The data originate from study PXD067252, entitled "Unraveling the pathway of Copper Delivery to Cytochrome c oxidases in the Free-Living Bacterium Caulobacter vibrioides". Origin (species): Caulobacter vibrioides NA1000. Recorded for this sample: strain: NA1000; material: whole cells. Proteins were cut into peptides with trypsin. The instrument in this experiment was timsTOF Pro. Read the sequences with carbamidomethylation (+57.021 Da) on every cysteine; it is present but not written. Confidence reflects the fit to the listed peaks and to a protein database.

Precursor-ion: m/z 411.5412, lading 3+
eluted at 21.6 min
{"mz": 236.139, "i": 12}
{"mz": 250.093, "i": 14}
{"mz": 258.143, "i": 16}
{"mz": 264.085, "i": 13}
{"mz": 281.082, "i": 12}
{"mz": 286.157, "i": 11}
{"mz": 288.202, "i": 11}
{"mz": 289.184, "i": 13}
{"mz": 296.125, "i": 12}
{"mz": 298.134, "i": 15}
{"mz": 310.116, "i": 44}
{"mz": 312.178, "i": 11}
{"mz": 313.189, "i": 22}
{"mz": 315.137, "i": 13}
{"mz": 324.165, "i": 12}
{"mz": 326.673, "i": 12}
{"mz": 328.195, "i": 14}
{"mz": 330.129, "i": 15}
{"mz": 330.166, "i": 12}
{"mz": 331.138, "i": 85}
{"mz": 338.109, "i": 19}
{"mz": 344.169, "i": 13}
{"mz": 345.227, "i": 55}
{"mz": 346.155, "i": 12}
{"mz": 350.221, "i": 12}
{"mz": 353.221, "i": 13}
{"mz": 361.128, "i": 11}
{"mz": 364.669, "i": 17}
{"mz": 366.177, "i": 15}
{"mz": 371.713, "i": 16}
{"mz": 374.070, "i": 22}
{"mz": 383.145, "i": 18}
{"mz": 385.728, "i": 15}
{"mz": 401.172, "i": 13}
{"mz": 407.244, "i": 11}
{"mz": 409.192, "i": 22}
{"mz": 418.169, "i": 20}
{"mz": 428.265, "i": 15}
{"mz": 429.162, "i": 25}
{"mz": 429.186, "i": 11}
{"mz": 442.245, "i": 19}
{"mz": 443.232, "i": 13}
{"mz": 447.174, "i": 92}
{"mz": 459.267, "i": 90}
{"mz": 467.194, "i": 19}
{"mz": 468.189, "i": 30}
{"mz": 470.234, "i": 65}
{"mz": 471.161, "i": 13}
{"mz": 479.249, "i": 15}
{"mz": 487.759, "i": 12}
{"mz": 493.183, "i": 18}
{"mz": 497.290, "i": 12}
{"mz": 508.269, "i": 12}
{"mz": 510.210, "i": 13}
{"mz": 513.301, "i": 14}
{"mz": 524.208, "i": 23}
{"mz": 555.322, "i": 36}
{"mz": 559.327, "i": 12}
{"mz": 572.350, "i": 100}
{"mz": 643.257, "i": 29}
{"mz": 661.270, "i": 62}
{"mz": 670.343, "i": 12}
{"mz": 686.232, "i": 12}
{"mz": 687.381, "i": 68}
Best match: HGHDVDLNGLR (confidence 99%)
Modifications: none; Monoisotopic mass: 1231.6058 Da; Backbone bonds with an ion: 6 of 10; Source protein: Type I secretion protein CdzA, transmembrane ATPase/peptidase (cdzA, A0A0H3C646); Position in protein: 51-61; Species: Caulobacter vibrioides
Peak labels:
288.202	y2 +LR
345.227	y3 +G
459.267	y4 +N
572.350	y5 +L
687.381	y6 +D
447.174	b4
661.270	b6 +VD
331.138	b6^2
328.195	y3-NH3
442.245	y4-NH3
555.322	y5-NH3
670.343	y6-NH3
429.162	b4-H2O
643.257	b6-H2O
310.116	int(GHD)
330.129	int(DVD)